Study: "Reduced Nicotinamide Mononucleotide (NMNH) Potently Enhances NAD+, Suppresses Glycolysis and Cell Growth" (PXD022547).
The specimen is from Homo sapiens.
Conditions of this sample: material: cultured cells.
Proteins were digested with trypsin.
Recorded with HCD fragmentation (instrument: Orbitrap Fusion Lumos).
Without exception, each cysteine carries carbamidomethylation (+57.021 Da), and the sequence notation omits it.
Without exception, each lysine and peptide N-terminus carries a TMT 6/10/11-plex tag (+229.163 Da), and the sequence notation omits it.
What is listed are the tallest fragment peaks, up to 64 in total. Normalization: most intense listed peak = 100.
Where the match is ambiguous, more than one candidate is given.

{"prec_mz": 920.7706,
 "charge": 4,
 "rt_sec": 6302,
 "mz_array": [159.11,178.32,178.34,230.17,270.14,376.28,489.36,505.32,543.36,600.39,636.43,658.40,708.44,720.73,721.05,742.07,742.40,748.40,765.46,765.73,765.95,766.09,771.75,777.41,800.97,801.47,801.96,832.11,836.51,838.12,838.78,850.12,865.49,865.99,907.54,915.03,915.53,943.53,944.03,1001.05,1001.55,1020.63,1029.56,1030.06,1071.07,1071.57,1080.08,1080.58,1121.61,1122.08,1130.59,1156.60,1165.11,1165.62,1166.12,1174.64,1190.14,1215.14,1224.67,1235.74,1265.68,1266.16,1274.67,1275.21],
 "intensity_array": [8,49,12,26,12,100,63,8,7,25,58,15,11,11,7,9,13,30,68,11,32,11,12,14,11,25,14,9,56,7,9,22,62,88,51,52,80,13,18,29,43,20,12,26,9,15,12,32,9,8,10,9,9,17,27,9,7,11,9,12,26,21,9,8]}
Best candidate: TLVDIAKSQDAEVGDGTTSVTLLAAEFLK
Probability: 99%
Explained intensity: 69%
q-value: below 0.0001
Order taken from the database: T1-D4, I5-K7, S8-A11, S19-L22
Annotation: {"230.17": "whole tag", "376.28": "y1", "489.36": "y2", "600.39": "b7 2+", "636.43": "y3", "658.40": "b4", "765.46": "y4", "800.97": "b11 2+", "836.51": "y5", "865.49": "b12 2+", "865.99": "b12 2+ iso1", "907.54": "y6", "915.03": "b13 2+", "915.53": "b13 2+ iso1", "943.53": "b14 2+", "944.03": "b14 2+ iso1", "1001.05": "b15 2+", "1001.55": "b15 2+ iso1", "1020.63": "y7", "1029.56": "b16 2+", "1030.06": "b16 2+ iso1", "1071.07": "b17-H2O 2+", "1071.57": "b17-NH3 2+", "1080.08": "b17 2+", "1121.61": "b18-H2O 2+", "1130.59": "b18 2+", "1165.11": "b19-H2O 2+", "1165.62": "b19-NH3 2+", "1166.12": "b19-NH3 2+ iso1", "1215.14": "b20-NH3 2+", "1265.68": "b21-NH3 2+"}